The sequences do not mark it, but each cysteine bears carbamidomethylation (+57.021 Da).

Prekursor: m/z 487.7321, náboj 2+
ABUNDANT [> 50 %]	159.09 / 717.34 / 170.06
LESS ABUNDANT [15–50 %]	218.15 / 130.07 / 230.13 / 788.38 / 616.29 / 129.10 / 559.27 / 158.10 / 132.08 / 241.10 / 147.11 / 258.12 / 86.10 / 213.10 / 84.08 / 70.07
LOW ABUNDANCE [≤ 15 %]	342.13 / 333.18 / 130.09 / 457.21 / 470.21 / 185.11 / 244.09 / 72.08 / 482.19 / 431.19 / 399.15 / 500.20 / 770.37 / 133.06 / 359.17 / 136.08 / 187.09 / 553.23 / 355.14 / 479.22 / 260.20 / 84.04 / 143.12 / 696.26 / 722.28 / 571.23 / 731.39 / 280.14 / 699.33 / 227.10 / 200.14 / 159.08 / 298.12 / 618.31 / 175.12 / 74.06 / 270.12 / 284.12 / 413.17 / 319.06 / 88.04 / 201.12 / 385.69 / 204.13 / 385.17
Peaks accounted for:
y1 +K: 147.11
y2 +A: 218.15
y3 +D: 333.18
y5 +PE: 559.27
y5 2+: 280.14
y6 +G: 616.29
y7 +T: 717.34
y8 +A: 788.38
b2 +WA: 258.12
b3 +T: 359.17
y1-H2O: 129.10
y1-NH3: 130.09
y2-H2O: 200.14
y2-NH3: 201.12
y7-H2O: 699.33
y8-H2O: 770.37
y8-H2O 2+: 385.69
a2: 230.13
prec-NH3 2+: 479.22
TG internal: 159.08
PE internal: 227.10
GPE internal: 284.12
PED internal: 342.13
TGPE internal: 385.17
GPED internal: 399.15
PEDA internal: 413.17
Imm-P: 70.07
Imm-T: 74.06
Imm-E-H2O: 84.04
Imm-K-NH3: 84.08
Imm-D: 88.04
Imm-W: 159.09
Sequence: WATGPEDAK
Confidence: high, 99%
Runners-up: -
Mods: none
Formula: C43H63N11O15
Calculated mass: 973.4505 Da
Explained intensity: 61%
Bond coverage: 7 of 8
Species: Segatella baroniae
Precursor neutral mass: 973.450 Da

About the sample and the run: Organism(s): Segatella baroniae B14. Recorded for this sample: strain: B14; material: cells; medium: M2-B. Peptides were produced with trypsin as the protease. MS instrument: Q Exactive HF | fragmentation: HCD.